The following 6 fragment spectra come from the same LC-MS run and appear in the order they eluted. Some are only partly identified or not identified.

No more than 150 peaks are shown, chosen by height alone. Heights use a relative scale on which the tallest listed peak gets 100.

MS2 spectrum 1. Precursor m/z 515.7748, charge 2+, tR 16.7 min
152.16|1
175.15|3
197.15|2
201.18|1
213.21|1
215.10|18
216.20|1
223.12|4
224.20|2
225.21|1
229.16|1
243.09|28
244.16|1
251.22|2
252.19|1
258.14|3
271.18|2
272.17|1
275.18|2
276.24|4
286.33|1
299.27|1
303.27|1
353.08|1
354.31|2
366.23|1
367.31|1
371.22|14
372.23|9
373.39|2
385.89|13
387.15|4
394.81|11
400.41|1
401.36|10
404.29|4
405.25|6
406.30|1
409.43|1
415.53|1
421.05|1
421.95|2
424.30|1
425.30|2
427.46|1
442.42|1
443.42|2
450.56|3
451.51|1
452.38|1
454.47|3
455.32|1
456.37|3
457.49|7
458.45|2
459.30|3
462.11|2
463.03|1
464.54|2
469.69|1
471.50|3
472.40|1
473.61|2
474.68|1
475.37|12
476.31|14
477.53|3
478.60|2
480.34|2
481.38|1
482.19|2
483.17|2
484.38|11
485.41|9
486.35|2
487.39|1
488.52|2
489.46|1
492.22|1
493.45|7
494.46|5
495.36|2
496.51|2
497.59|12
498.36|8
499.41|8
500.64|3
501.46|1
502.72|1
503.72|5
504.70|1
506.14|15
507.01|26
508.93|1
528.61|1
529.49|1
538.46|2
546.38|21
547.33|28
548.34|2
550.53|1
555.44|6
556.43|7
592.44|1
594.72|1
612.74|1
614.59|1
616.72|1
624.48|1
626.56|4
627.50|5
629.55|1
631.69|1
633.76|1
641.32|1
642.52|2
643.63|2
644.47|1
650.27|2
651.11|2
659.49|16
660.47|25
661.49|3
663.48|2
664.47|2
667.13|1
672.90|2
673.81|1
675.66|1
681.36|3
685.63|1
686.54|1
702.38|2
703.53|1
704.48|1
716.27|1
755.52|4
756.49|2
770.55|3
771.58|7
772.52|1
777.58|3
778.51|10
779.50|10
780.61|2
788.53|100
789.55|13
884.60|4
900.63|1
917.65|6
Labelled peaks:
* 215.10 = a2
* 243.09 = b2
* 276.24 = y2
* 371.22 = b3
* 385.89 = y7-H2O(2+)
* 387.15 = y3-H2O
* 394.81 = y7(2+)
* 405.25 = y3
* 406.30 = y3 iso1
* 456.37 = a4
* 476.31 = y4
* 484.38 = b4
* 507.01 = precursor-H2O(2+)
* 547.33 = y5
* 548.34 = y5 iso1
* 555.44 = b5
* 626.56 = b6
* 660.47 = y6
* 661.49 = y6 iso1
* 755.52 = b7
* 756.49 = b7 iso1
* 770.55 = y7-H2O
* 788.53 = y7
* 789.55 = y7 iso1
* 884.60 = b8
* 917.65 = y8
Peptide: LEQIAAEQ(deam)K 0.60; LEQ(deam)IAAEQK 0.35
Same sequence; the site is what is uncertain.
From protein: RNA-binding protein Raly (RALY, Q9UKM9)

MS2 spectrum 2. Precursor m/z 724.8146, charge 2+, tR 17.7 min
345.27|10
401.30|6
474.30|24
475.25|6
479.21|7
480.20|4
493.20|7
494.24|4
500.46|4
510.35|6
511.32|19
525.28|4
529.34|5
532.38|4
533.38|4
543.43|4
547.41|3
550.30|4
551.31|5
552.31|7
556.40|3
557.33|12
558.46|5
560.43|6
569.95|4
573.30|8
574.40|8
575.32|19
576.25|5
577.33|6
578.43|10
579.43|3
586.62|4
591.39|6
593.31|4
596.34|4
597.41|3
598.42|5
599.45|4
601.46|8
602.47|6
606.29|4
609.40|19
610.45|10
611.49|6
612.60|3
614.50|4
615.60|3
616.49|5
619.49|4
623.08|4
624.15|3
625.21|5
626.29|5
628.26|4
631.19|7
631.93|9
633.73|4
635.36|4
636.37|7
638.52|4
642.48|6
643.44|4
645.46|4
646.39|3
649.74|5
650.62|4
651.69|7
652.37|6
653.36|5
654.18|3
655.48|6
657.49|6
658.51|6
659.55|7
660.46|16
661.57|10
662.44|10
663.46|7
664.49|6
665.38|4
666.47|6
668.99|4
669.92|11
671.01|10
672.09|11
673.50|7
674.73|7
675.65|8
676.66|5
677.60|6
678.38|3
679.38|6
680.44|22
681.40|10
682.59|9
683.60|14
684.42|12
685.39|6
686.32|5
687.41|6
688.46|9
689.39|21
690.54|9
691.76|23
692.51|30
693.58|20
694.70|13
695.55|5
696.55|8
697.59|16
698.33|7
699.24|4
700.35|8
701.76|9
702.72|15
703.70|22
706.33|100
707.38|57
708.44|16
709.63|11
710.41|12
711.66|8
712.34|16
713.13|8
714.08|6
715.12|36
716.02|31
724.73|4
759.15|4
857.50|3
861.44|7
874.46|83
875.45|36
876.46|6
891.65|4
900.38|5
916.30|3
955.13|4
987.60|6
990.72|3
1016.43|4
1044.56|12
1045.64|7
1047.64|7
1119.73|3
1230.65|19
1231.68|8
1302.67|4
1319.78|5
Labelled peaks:
* 557.33 = b6-H2O
* 558.46 = b6-H2O iso1
* 575.32 = b6
* 576.25 = b6 iso1
* 662.44 = y5
* 689.39 = y12(2+)
* 874.46 = y7
* 875.45 = y7 iso1
* 987.60 = y8
* 1044.56 = y9
* 1230.65 = y11
* 1231.68 = y11 iso1
* 1302.67 = b12
Peptide: AM(ox)GQ(deam)GLPDEEQEK 0.98
From protein: Ribosomal biogenesis protein LAS1L (LAS1L, Q9Y4W2)

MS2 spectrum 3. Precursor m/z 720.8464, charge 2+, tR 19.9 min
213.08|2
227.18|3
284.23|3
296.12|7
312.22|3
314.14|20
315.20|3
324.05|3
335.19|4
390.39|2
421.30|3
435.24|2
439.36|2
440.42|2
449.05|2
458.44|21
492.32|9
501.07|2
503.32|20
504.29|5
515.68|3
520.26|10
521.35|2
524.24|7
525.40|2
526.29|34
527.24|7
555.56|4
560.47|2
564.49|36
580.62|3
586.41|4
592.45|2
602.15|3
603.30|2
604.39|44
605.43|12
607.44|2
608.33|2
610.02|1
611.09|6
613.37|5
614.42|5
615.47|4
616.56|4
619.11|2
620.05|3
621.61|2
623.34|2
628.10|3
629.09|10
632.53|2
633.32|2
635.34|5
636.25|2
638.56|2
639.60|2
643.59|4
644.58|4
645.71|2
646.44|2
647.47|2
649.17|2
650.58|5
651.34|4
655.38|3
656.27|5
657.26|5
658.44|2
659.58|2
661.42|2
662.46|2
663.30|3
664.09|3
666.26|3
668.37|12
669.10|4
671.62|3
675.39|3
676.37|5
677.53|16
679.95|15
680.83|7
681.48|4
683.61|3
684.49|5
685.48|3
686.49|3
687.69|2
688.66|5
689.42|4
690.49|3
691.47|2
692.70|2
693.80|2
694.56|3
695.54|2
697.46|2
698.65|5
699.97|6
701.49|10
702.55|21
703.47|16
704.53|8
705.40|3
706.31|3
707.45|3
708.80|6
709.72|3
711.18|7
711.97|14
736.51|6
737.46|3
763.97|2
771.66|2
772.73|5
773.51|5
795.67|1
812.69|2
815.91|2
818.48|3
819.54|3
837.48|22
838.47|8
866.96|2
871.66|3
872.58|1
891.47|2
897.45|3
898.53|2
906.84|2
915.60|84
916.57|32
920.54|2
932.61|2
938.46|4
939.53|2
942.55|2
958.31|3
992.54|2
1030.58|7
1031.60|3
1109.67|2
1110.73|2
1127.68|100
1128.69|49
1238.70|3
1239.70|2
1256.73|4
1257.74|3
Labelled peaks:
* 296.12 = b3-H2O
* 314.14 = b3
* 335.19 = y3
* 458.44 = y9(2+)
* 503.32 = y5
* 504.29 = y5 iso1
* 526.29 = b5
* 527.24 = b5 iso1
* 564.49 = y11(2+)
* 586.41 = y6-H2O
* 604.39 = y6
* 605.43 = y6 iso1
* 629.09 = y12(2+)
* 668.37 = y13-H2O(2+)
* 677.53 = y13(2+)
* 701.49 = y7-H2O
* 711.97 = precursor-H2O(2+)
* 818.48 = y8
* 837.48 = b8
* 838.47 = b8 iso1
* 915.60 = y9
* 916.57 = y9 iso1
* 920.54 = b9-H2O
* 938.46 = b9
* 939.53 = b9 iso1
* 1030.58 = y10
* 1031.60 = y10 iso1
* 1109.67 = y11-H2O
* 1110.73 = y11-H2O iso1
* 1127.68 = y11
* 1128.69 = y11 iso1
* 1238.70 = y12-H2O
* 1256.73 = y12
* 1257.74 = y12 iso1
Peptide: SPQ(deam)PDPVDTPASTK 0.98
From protein: Proliferation marker protein Ki-67 (MKI67, P46013)

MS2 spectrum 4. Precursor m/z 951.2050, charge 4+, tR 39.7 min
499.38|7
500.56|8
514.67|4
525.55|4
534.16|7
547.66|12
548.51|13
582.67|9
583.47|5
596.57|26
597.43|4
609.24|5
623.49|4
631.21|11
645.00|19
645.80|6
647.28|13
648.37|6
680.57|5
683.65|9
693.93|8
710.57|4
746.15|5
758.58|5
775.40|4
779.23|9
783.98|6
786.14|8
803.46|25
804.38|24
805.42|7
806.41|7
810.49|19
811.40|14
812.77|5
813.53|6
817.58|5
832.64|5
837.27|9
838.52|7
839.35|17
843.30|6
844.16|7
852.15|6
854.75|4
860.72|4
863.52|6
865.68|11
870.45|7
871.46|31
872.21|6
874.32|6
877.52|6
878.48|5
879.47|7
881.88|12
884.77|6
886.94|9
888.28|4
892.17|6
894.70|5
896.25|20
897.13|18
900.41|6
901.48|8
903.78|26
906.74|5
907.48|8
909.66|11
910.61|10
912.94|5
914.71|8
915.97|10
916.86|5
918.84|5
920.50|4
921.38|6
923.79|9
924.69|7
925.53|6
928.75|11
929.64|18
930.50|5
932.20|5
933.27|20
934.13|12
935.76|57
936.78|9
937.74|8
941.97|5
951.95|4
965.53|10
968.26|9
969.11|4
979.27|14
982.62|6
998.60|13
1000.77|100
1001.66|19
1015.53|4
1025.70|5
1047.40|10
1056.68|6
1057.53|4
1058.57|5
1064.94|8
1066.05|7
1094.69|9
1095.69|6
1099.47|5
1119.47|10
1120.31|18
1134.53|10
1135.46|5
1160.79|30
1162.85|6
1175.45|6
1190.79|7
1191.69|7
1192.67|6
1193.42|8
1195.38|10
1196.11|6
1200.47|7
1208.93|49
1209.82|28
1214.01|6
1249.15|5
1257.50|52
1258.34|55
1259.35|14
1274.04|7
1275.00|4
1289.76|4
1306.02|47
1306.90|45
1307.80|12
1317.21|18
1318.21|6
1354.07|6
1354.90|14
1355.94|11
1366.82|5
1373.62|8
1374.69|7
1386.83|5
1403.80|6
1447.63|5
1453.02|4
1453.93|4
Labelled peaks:
* 596.57 = b11(2+)
* 609.24 = b5
* 645.00 = b12(2+)
* 803.46 = b7
* 871.46 = y24(3+)
* 900.41 = b8
* 903.78 = y25(3+)
* 1000.77 = y28(3+)
* 1047.40 = y19(2+)
* 1094.69 = b10
* 1095.69 = b10 iso1
* 1160.79 = y21(2+)
* 1191.69 = b11
* 1192.67 = b11 iso1
* 1208.93 = y22(2+)
* 1257.50 = y23(2+)
* 1306.02 = y24(2+)
* 1354.90 = y25(2+)
* 1366.82 = y12
Peptide: YGPQYGHPPPPPPPPEYGPHADSPVLM(ox)VYGLDQ(deam)SK 0.20; YGPQ(deam)YGHPPPPPPPPEYGPHADSPVLM(ox)VYGLDQSK 0.10; something unlisted 0.70
Same sequence; the site is what is uncertain.

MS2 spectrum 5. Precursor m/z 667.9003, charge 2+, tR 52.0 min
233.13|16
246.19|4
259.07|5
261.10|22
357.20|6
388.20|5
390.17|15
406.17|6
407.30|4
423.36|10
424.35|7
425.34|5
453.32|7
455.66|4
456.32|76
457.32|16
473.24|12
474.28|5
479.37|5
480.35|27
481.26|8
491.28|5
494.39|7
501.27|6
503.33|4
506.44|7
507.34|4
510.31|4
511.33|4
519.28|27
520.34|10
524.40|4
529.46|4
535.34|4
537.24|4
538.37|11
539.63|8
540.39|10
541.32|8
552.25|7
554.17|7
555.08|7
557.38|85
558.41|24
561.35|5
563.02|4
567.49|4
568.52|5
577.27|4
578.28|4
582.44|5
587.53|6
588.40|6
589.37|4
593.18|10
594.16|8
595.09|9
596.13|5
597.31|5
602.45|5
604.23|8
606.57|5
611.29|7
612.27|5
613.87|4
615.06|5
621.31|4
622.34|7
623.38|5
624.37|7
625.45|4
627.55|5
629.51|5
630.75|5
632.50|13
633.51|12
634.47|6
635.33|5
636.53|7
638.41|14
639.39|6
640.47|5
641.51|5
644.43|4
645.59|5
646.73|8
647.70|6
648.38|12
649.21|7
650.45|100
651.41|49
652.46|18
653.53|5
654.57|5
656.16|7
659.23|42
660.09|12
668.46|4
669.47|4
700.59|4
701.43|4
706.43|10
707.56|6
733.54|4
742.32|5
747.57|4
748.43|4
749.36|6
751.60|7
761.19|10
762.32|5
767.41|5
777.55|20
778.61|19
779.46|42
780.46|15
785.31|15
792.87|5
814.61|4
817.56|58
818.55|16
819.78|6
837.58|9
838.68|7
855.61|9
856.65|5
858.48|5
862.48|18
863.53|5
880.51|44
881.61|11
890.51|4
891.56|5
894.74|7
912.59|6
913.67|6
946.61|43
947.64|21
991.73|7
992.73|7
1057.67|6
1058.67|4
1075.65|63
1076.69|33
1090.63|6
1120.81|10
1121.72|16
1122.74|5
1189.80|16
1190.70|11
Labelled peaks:
* 423.36 = y3
* 480.35 = y4
* 481.26 = y4 iso1
* 540.39 = b5-H2O
* 593.18 = y5
* 629.51 = b6
* 659.23 = precursor-H2O(2+)
* 706.43 = y6
* 707.56 = y6 iso1
* 777.55 = y7
* 837.58 = b8-H2O
* 855.61 = b8
* 856.65 = b8 iso1
* 912.59 = b9
* 991.73 = y9
* 1057.67 = b10-H2O
* 1075.65 = b10
* 1076.69 = b10 iso1
* 1120.81 = y10
Peptide: TLQ(deam)TIALLGYLK 0.95
From protein: SWI/SNF-related matrix-associated actin-dependent regulator of chromatin subfamily A member 1 (SMARCA1, P28370)

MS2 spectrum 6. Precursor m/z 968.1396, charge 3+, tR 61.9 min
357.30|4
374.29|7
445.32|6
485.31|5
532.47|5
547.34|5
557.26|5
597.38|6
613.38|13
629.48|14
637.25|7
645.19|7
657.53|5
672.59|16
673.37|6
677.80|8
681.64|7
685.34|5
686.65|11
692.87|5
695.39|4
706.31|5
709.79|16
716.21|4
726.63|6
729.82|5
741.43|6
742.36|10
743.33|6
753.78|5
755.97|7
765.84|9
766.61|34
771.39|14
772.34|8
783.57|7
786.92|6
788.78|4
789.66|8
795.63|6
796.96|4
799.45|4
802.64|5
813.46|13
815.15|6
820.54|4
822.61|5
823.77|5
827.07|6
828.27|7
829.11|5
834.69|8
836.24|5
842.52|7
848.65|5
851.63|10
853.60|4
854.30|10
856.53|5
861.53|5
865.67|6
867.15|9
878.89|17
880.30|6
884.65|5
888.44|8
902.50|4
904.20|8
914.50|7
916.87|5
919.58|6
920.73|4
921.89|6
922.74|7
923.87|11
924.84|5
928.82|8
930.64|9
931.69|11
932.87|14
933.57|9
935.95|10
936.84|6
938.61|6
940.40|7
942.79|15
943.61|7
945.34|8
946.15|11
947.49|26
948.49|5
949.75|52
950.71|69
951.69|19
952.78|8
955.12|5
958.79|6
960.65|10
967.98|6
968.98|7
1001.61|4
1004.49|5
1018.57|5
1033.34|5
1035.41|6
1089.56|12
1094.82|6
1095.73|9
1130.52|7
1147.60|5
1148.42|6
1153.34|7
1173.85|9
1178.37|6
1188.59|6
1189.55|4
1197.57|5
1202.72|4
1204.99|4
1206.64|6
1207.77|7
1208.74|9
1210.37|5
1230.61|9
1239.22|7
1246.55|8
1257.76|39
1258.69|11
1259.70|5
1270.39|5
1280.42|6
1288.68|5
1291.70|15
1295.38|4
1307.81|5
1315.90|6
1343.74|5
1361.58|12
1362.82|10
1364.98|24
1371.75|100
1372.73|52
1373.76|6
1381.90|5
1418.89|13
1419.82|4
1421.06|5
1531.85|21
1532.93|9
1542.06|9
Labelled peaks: no ion series assigned
Peptide: unassigned

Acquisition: Material from Homo sapiens was analysed. Recorded for this sample: strain: HEK293T; material: cells; treatment: bait: MALAT1-targeting guide RNA; method: CARPID proximity labelling, LC-MS/MS. Proteins were proteolysed with trypsin. Fragment tolerance: 0.5 m/z.